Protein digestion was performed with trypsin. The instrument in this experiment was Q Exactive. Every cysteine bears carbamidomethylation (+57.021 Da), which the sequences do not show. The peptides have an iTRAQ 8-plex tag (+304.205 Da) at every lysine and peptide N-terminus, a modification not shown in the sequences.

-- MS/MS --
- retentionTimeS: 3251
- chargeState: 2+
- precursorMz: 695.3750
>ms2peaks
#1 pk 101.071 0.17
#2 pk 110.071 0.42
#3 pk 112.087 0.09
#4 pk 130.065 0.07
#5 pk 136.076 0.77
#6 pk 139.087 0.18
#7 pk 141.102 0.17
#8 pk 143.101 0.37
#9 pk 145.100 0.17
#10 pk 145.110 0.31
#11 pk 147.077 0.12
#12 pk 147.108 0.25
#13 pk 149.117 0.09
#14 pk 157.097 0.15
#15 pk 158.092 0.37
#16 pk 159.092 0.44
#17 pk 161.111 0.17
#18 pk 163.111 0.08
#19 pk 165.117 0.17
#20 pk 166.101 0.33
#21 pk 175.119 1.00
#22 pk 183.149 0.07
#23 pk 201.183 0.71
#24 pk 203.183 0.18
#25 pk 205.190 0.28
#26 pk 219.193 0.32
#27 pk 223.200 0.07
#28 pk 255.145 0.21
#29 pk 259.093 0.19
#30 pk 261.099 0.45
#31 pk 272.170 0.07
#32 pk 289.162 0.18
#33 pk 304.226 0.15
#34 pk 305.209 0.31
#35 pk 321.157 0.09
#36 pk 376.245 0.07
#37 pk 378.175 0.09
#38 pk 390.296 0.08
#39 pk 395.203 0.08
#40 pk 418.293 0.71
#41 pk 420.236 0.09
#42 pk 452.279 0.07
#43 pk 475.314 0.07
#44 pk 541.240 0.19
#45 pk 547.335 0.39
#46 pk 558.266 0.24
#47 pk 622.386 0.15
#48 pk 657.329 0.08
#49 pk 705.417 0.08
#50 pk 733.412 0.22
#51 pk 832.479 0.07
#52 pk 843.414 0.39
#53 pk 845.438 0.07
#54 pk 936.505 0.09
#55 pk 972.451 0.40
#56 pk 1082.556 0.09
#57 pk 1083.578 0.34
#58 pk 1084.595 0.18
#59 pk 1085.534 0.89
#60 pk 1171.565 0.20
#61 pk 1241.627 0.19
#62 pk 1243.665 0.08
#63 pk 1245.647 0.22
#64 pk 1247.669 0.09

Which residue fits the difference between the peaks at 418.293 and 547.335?
The peaks are 129.042 apart, matching glutamate (E) with residue mass 129.043.

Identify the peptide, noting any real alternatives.
* LEWVYGYR [very strong, 99%]

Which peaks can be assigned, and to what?
y1 = 175.119, y3 = 395.203, y4 = 558.266, y5 = 657.329, y6 = 843.414, y7 = 972.451, b1 = 418.293, b2 = 547.335, b3 = 733.412, b4 = 832.479, y1-17 = 158.092, y2-17 = 321.157, y3-17 = 378.175, y4-17 = 541.240, a1 = 390.296, a3 = 705.417, imm R-17 = 112.087, imm Y = 136.076, imm W = 159.092, whole tag = 305.209